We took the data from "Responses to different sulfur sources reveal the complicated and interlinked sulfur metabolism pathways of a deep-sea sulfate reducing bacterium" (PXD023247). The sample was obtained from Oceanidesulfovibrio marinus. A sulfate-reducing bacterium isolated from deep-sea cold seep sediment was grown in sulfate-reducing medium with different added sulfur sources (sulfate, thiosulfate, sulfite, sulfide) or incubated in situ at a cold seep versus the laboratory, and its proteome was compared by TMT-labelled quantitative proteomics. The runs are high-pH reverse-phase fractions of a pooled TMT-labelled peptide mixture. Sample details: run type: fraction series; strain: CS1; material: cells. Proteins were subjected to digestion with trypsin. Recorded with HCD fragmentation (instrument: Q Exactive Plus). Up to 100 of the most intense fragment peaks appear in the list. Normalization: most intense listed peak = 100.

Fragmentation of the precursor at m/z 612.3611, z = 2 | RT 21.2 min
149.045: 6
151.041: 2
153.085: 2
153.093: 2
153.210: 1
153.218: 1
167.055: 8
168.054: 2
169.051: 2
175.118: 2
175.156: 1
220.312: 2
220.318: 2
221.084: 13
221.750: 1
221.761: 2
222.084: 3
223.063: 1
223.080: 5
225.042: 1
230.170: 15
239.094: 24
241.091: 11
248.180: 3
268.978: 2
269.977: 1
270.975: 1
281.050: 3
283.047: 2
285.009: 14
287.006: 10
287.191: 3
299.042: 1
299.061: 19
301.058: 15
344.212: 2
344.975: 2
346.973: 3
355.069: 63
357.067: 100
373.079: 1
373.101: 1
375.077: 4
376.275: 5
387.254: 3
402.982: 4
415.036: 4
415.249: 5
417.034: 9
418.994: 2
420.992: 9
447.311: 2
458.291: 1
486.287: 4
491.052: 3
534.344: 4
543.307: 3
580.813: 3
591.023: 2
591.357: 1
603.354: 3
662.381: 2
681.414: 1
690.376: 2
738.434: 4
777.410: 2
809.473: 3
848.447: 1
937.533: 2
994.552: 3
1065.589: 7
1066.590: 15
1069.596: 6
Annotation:
y1: 376.28
y2: 447.31
y3: 534.34
y4: 681.41
y5: 738.43
y6: 809.47
y8: 937.53
b1: 287.19
b2: 344.21
b3: 415.25
b4: 486.29
b5: 543.31
b6: 690.38
b7: 777.41
b8: 848.45
a3: 387.25
a4: 458.29
a6: 662.38
p-H2O^2: 603.35
whole tag: 230.17
Matches:
1. [TMT6plex]-GGAAGFSAK[TMT6plex] | 0.90
Calculated monoisotopic mass: 1222.7076 Da; Bond coverage: 8 of 8; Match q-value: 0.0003; Protein match: Calcium-binding protein (DQK91_13615, A0A6P1ZFR4); Position in protein: 27-35; Protein's organism: Oceanidesulfovibrio marinus; Precursor neutral mass: 1222.708 Da; Specificity: one end was not made by the enzyme; Stretches of unproven order: none